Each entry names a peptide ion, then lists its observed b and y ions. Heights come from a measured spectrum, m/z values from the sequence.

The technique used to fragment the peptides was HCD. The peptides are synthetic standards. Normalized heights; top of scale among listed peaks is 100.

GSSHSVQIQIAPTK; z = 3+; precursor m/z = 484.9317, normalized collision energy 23
145.061	1	b(2)
147.113	5	y(1)
248.160	2	y(2)
265.171	5	y(5)++
278.130	2	b(6)++
329.200	15	y(6)++
342.159	43	b(7)++
345.213	40	y(3)
369.152	2	b(4)
385.742	19	y(7)++
398.701	36	b(8)++
416.250	56	y(4)
449.771	3	y(8)++
456.184	2	b(5)
462.730	46	b(9)++
519.272	11	b(10)++
529.334	100	y(5)
554.791	3	b(11)++
555.252	11	b(6)
654.867	3	y(12)++
657.393	64	y(6)
683.311	74	b(7)
770.477	22	y(7)
796.395	21	b(8)
924.453	10	b(9)

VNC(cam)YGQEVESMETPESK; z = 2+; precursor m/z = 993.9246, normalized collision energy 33
147.113	3	y(1)
214.119	23	b(2)
234.145	28	y(2)
363.187	4	y(3)
374.149	39	b(3)
460.240	100	y(4)
537.213	2	b(4)
561.288	32	y(5)
594.234	2	b(5)
690.330	12	y(6)
722.293	3	b(6)
807.354	1	y(14)++
821.371	9	y(7)
851.335	6	b(7)
908.403	21	y(8)
950.404	3	b(8)
1037.446	24	y(9)
1079.446	1	b(9)
1136.514	17	y(10)
1265.557	16	y(11)
1393.615	5	y(12)
1450.637	21	y(13)
1613.700	7	y(14)
1773.731	2	y(15)

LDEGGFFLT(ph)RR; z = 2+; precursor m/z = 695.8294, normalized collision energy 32
175.119	100	y(1)
229.118	72	b(2)
358.161	19	b(3)
512.234	9	y(3)
517.253	26	y(8)++
581.774	49	y(9)++
625.318	30	y(4)
639.287	19	y(10)++
772.387	14	y(5)
1033.498	19	y(8)

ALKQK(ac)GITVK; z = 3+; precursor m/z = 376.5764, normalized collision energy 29
147.113	80	y(1)
185.128	13	b(2)
246.181	23	y(2)
313.223	6	b(3)
347.229	40	y(3)
408.253	3	y(7)++
441.282	9	b(4)
460.313	7	y(4)
472.300	100	y(8)++
517.334	39	y(5)
528.842	37	y(9)++
668.409	6	b(6)
687.440	29	y(6)
815.499	34	y(7)
943.594	2	y(8)

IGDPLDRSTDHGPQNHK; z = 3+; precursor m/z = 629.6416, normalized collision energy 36
147.113	14	y(1)
171.113	23	b(2)
284.172	10	y(2)
286.140	12	b(3)
398.215	9	y(3)
409.207	13	y(7)++
611.304	9	b(6)
623.326	35	y(5)
632.799	9	b(12)++
680.347	46	y(6)
801.393	100	y(14)++
802.377	28	b(15)++
817.406	47	y(7)
887.417	52	y(16)++
1070.511	32	b(10)

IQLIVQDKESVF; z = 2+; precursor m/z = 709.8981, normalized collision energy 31
166.086	15	y(1)
242.150	100	b(2)
265.155	6	y(2)
355.234	62	b(3)
468.318	12	b(4)
534.308	2	b(9)++
567.386	4	b(5)
577.824	2	b(10)++
609.324	6	y(5)
724.351	9	y(6)
852.410	11	y(7)
951.478	24	y(8)
1064.562	12	y(9)
1067.609	3	b(9)
1154.642	9	b(10)
1177.646	19	y(10)
1253.710	2	b(11)

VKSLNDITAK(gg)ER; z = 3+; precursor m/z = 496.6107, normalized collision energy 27
175.119	3	y(1)
228.171	6	b(2)
273.653	2	y(3)++
304.162	9	y(2)
309.172	5	y(4)++
329.182	12	b(6)++
359.696	15	y(5)++
385.724	2	b(7)++
416.238	3	y(6)++
436.248	5	b(8)++
530.773	2	y(8)++
542.330	2	b(5)
546.299	24	y(3)
592.835	1	b(10)++
617.337	45	y(4)
630.831	7	y(10)++
657.357	57	b(6)
694.878	7	y(11)++
718.384	100	y(5)
770.441	10	b(7)
831.468	4	y(6)
871.488	3	b(8)
946.495	3	y(7)
1060.538	3	y(8)

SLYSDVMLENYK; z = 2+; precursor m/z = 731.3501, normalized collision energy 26
147.113	7	y(1)
201.123	58	b(2)
310.176	9	y(2)
364.187	22	b(3)
424.219	19	y(3)
451.219	6	b(4)
553.262	27	y(4)
566.246	9	b(5)
631.292	30	y(10)++
665.314	9	b(6)
666.346	36	y(5)
687.834	2	y(11)++
796.355	3	b(7)
797.386	70	y(6)
896.455	32	y(7)
909.439	2	b(8)
1011.482	45	y(8)
1038.481	1	b(9)
1098.514	100	y(9)
1261.577	86	y(10)

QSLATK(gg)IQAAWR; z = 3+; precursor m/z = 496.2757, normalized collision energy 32
175.119	15	y(1)
216.098	7	b(2)
216.621	2	y(3)++
329.182	4	b(3)
361.198	14	y(2)
372.711	2	y(6)++
400.219	4	b(4)
432.235	36	y(3)
493.780	6	y(7)++
503.272	89	y(4)
528.296	7	b(9)++
544.304	8	y(8)++
579.823	5	y(9)++
631.331	100	y(5)
743.405	3	b(6)
744.415	45	y(6)
986.553	5	y(7)
1087.601	4	y(8)

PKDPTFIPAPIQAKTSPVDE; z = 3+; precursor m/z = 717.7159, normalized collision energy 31
148.060	62	y(1)
226.155	23	b(2)
263.087	100	y(2)
341.182	23	b(3)
400.221	8	b(7)++
459.209	31	y(4)
484.266	15	b(9)++
532.792	15	b(10)++
592.812	69	y(11)++
676.856	23	y(13)++
686.351	38	b(6)
775.383	15	y(7)
799.435	100	b(7)
846.420	31	y(8)
945.030	8	b(18)++
967.525	46	b(9)
974.479	31	y(9)
1087.563	8	y(10)
1184.616	31	y(11)
1352.706	15	y(13)